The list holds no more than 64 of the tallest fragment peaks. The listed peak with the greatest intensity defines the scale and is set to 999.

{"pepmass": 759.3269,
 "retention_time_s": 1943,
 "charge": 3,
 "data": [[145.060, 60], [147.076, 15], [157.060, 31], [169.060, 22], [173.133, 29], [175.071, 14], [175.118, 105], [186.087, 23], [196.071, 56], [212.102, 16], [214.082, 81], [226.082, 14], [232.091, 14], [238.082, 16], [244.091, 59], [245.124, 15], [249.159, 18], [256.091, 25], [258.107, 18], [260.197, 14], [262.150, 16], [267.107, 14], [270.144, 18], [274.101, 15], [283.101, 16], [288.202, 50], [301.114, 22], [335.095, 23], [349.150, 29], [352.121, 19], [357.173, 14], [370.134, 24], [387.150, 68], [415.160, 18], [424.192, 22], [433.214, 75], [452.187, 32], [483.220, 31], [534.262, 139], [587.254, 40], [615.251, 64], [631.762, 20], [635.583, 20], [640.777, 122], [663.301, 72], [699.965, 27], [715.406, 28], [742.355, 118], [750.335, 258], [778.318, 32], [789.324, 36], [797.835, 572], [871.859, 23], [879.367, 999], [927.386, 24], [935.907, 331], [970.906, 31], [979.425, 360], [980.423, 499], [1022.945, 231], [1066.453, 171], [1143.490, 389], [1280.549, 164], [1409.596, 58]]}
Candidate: GSSSSLYGQEHYTESETGNSR, probability 99%
Chemical formula: C92H138N28O40
Monoisotopic mass: 2274.9625 Da
Precursor mass error: -1.6 ppm
Share of listed intensity explained: 85%
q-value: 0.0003
Neutral mass: 2274.959 Da
Residues whose order the peaks leave open: G1-S2, L6-Y7, G8-Q9, G18-N19
Peaks accounted for: b2+ = 145.06 | int SS-CO = 147.08 | int SS-H2O = 157.06 | int SS = 175.07 | y1+ = 175.12 | int GQ = 186.09 | b3-H2O+ = 214.08 | b3+ = 232.09 | y2-NH3+ = 245.12 | int QE = 258.11 | y2+ = 262.15 | int EH = 267.11 | b4-H2O+ = 301.11 | int YGQ = 349.15 | y4+ = 433.21 | int GQEH = 452.19 | y5+ = 534.26 | y11-H2O++ = 631.76 | y11++ = 640.78 | y6+ = 663.30 | y7+ = 750.34 | y14-NH3++ = 789.32 | y14++ = 797.84 | b16++ = 871.86 | y8+ = 879.37 | y16-NH3++ = 927.39 | y16++ = 935.91 | y17-NH3++ = 970.91 | y17++ = 979.43 | y9+ = 980.42 | y18++ = 1022.95 | y19++ = 1066.45 | y10+ = 1143.49 | y11+ = 1280.55 | y12+ = 1409.60

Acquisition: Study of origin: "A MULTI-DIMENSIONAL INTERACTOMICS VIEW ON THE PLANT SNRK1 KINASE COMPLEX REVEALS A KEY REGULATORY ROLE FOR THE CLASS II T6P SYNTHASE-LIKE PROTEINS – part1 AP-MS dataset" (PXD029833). This sample is of Arabidopsis thaliana origin. The protease used was trypsin.